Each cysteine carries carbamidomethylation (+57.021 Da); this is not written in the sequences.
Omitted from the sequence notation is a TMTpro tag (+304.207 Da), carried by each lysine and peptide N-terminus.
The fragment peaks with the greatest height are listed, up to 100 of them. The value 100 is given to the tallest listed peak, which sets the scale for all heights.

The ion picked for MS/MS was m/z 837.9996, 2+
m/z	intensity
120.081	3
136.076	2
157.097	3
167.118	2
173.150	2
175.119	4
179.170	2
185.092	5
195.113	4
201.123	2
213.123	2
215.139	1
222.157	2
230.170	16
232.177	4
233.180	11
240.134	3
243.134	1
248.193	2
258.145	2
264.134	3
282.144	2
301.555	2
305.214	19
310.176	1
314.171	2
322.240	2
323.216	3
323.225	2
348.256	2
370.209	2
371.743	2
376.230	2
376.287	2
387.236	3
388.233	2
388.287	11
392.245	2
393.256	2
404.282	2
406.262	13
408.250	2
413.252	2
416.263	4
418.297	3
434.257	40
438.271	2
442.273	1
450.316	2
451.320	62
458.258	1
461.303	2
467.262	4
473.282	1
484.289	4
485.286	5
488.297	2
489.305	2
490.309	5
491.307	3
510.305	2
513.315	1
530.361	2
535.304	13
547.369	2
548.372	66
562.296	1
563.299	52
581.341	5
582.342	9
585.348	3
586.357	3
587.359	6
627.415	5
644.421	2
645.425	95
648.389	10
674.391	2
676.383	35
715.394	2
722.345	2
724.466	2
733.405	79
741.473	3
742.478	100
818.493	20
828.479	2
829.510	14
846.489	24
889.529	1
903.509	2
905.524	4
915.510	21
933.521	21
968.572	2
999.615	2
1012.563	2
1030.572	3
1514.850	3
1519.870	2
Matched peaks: 451.320 [y1], 548.372 [y2], 645.425 [y3], 742.478 [y4], 829.510 [y5], 999.615 [y7], 434.257 [b1], 563.299 [b2], 676.383 [b3], 733.405 [b4], 846.489 [b5], 933.521 [b6], 1030.572 [b7], 530.361 [y2-H2O], 627.415 [y3-H2O], 724.466 [y4-H2O], 491.307 [y7-H2O²⁺], 715.394 [b4-H2O], 828.479 [b5-H2O], 915.510 [b6-H2O], 1012.563 [b7-H2O], 406.262 [a1], 535.304 [a2], 648.389 [a3], 818.493 [a5], 905.524 [a6], 157.097 [int SP-CO], 167.118 [int PP-CO], 185.092 [int SP], 195.113 [int PP], 201.123 [int IS], 215.139 [int EL-CO], 240.134 [int GIS-H2O], 243.134 [int EL], 258.145 [int GIS], 264.134 [int SPP-H2O], 282.144 [int SPP], 305.214 [whole tag]
Candidates, best first: {"EELGISPPPK": 0.99}
Modifications: only the fixed ones
Mass error: -0.2 ppm
Matched intensity: 80%
Bonds covered: 9 of 9
Protein's organism: Rattus norvegicus
Residues whose order the peaks leave open: none

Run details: Sampled organism(s): Rattus norvegicus. Sample details: material: whole brain. The digest was prepared with trypsin. Peptides were fragmented with HCD and the spectra were recorded on Orbitrap Fusion.